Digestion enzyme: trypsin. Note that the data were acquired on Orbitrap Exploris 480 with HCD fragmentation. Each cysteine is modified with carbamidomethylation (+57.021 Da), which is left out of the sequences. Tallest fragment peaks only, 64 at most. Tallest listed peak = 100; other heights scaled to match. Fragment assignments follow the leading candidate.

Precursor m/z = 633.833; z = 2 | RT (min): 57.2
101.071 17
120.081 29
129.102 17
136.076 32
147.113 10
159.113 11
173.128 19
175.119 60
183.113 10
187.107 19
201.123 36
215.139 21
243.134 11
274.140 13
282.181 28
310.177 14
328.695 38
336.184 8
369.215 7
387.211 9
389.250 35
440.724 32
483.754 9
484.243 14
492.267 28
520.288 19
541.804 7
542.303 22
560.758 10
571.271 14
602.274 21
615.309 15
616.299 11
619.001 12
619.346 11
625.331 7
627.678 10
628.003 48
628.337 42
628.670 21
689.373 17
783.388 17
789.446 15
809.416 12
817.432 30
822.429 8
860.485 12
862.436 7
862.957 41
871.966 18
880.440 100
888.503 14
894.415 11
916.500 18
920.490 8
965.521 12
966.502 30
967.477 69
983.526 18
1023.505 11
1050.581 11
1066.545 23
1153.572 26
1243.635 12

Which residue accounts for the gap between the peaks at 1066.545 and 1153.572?
The observed gap, 87.027, agrees with the residue mass of serine (S), 87.032.

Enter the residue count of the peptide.
Number of residues: 12.

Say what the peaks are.
147.113 [y1]; 310.177 [y2]; 783.388 [y7]; 880.440 [y8]; 440.724 [y8++]; 967.477 [y9]; 484.243 [y9++]; 1066.545 [y10]; 1153.572 [y11]; 201.123 [b2]; 129.102 [y1-H2O]; 862.436 [y8-H2O]; 183.113 [b2-H2O]; 282.181 [b3-H2O]; 369.215 [b4-H2O]; 173.128 [a2]; 274.140 [internal SVS]; 571.271 [internal PGTSID]; 136.076 [imm(Y)]

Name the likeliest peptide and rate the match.
ISVSPGTSIDYK (confidence 99%)
Another precursor seems to contribute: RVGGATFQVPTEIRPDR (3+), giving 175.119 [y1]; 542.303 [b6]; 689.373 [b7]; 817.432 [b8]; 916.500 [b9]; 983.526 [y8]